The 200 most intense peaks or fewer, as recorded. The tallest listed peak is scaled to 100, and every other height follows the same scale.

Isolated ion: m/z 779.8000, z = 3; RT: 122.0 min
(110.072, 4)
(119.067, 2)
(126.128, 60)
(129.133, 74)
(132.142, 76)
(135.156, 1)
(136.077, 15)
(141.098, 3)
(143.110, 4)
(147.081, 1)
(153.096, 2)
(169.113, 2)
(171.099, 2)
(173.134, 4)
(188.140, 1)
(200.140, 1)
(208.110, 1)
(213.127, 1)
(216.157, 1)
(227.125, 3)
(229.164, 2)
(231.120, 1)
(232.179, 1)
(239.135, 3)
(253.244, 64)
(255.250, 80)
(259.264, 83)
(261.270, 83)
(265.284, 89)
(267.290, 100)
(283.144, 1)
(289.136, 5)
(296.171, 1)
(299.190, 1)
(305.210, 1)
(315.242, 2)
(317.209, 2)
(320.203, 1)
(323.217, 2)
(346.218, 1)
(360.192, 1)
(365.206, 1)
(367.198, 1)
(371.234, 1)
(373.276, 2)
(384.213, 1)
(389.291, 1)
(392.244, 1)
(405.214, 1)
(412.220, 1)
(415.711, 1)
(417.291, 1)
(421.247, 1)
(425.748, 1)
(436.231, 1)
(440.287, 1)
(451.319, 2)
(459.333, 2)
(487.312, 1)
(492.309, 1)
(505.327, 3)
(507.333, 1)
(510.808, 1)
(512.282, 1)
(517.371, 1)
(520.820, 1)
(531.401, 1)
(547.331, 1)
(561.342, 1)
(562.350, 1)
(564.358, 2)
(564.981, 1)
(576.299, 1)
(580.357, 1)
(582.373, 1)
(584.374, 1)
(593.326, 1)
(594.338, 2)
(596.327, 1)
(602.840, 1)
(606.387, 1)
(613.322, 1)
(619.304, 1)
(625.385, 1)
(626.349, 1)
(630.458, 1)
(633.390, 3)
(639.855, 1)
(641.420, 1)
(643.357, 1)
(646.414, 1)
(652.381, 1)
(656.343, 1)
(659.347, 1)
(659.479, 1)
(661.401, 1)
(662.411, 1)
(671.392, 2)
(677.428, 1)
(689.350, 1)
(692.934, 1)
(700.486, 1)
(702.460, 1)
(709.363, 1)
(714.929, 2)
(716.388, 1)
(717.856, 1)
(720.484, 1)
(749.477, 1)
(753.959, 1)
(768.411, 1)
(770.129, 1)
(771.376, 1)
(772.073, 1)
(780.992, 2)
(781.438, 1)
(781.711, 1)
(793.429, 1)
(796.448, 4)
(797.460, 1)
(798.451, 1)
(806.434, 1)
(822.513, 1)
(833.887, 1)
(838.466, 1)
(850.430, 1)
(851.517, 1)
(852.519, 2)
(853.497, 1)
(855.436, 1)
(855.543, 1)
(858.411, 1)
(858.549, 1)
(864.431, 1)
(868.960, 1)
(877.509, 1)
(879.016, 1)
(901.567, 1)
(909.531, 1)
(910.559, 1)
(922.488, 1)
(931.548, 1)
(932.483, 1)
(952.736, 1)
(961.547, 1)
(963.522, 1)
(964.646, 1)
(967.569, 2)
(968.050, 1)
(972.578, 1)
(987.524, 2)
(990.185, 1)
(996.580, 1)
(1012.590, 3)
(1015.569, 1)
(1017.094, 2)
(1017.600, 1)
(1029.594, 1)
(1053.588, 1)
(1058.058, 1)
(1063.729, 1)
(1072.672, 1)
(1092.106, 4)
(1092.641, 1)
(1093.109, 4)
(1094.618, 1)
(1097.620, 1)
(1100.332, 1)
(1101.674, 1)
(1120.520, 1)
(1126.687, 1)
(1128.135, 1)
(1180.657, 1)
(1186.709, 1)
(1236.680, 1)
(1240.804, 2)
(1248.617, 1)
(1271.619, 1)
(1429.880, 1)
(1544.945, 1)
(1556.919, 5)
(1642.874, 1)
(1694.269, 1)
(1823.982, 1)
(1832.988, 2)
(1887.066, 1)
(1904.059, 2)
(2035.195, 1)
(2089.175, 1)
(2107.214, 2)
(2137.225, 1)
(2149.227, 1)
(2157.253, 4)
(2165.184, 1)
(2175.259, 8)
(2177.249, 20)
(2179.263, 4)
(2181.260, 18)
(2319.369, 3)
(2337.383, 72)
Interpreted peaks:
* 451.319 = y1
* 580.357 = y2
* 564.358 = y4^2
* 714.929 = y7^2
* 392.244 = b1
* 505.327 = b2
* 562.350 = b3
* 633.390 = b4
* 796.448 = b5
* 909.531 = b6
* 996.580 = b7
* 1097.620 = b8
* 1887.066 = b12
* 662.411 = y6-H2O^2
* 487.312 = b2-H2O
* 2337.383 = precursor
* 136.077 = imm Y
* 126.128 = reporter
* 129.133 = reporter
* 132.142 = reporter
* 135.156 = reporter
Candidates, best first: {"(+304.21)-SLGAYISTLDK(+304.21)EK(+304.21)": 0.90}
Molecular formula: C87[13C]21H180N18[15N]6O31
Error: +0.4 ppm
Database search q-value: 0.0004

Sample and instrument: Sample organism: Cricetulus griseus. Experimental condition: run type: fraction series; strain: CHO-K1 GS; material: cells; extract: tryptic peptides, high pH reversed-phase fraction; fraction: fraction 4. Enzyme used for proteolysis: trypsin. Acquired on timsTOF Pro.